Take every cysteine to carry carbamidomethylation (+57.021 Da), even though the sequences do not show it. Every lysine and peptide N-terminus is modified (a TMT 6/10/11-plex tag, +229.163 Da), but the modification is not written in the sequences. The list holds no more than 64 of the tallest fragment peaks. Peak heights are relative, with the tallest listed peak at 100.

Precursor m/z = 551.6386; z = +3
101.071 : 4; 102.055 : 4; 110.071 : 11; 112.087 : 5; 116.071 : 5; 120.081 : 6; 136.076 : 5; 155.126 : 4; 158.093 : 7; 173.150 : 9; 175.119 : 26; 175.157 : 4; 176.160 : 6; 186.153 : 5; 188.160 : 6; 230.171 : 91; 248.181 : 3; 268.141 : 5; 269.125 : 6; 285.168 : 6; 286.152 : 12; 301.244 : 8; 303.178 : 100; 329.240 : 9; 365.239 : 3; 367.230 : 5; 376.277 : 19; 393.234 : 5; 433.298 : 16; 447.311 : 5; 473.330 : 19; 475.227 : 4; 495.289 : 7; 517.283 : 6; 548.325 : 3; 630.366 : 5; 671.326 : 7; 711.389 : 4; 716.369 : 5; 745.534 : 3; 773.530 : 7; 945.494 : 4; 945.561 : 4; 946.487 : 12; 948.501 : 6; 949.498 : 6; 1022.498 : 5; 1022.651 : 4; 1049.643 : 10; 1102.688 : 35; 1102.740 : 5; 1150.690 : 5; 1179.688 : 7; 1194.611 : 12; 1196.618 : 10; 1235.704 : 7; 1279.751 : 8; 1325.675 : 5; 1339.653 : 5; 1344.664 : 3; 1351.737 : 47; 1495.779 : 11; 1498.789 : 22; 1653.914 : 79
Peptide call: VSKFEEGDQR
Estimated confidence: near certain, 99%
PTMs: only the fixed ones
Precursor mass error: +0.3 ppm
Matched intensity: 39%
Bond coverage: 7 of 9
Protein's organism: Homo sapiens
Observed mass: 1651.894 Da
Order taken from the database: S2-K3, F4-E5
Peak assignments: 175.119 [y1+], 303.178 [y2+], 475.227 [y4+], 329.240 [b1+], 773.530 [b3+], 1049.643 [b5+], 1235.704 [b7+], 158.093 [y1-NH3+], 285.168 [y2-H2O+], 286.152 [y2-NH3+], 301.244 [a1+], 745.534 [a3+], 101.071 [imm(Q)], 102.055 [imm(E)], 112.087 [imm(R-NH3)], 120.081 [imm(F)], 230.171 [cleaved tag]

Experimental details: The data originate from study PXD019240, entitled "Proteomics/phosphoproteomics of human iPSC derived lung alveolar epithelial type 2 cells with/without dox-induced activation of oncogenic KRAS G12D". The biological material was derived from Homo sapiens. Conditions of this sample: strain: iPSC line with NKX2-1 GFP and SFTPC tdTomato reporters; material: iPSC-derived alveolar epithelial type 2 cells; genotype: doxycycline-inducible KRAS G12D in AAVS1; extract: whole proteome; tmt mix: doxycycline vs vehicle. Protease for the digest: trypsin. MS used: Q Exactive HF-X. Fragment m/z values are singly charged equivalents where a charge could be assigned, and as recorded otherwise.